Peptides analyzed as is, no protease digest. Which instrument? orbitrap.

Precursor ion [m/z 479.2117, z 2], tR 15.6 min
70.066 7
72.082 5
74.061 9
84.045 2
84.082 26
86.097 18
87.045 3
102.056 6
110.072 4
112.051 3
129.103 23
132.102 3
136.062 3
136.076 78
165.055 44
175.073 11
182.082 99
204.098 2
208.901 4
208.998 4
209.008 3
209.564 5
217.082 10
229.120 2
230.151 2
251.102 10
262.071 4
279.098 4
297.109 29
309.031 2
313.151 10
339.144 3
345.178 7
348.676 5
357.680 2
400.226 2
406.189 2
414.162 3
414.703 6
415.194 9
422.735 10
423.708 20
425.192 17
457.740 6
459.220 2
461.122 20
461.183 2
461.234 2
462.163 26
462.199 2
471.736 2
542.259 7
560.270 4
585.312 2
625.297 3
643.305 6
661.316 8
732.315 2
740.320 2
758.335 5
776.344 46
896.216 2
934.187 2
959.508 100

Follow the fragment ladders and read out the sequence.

Since the precursor at m/z 479.2117 has charge 2+, its neutral mass is 956.409 Da.

b series, read from the N-terminus, starting from a proton (1.007):
b2 230.151: +229.144 = a gap that fits K + T (order open)
b3 345.178: +115.027 = D
b 459.220: +114.042 = maybe N, or G + G
b 560.270: +101.050 = T
b 661.316: +101.046 = T
b 776.344: +115.028 = D
Last b ion to MH+ minus water: 163.06 = Y

Putting the steps together: {229.144}D{114.042}TTDY. This is not a full sequence.

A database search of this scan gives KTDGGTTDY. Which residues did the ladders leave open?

- KT: calculated 229.143, observed 229.144
- GG: calculated 114.043, observed 114.042
The whole peptide comes to 956.409 Da, against 956.409 measured.

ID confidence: confident
Assignments:
m/z 74.06: imm T
m/z 84.08: imm K-NH3
m/z 136.08: imm Y
m/z 182.08: y1
m/z 230.15: b2
m/z 279.10: y2-H2O
m/z 297.11: y2
m/z 345.18: b3
m/z 459.22: b5
m/z 542.26: b6-H2O
m/z 560.27: b6
m/z 643.31: b7-H2O
m/z 661.32: b7
m/z 758.34: b8-H2O
m/z 776.34: b8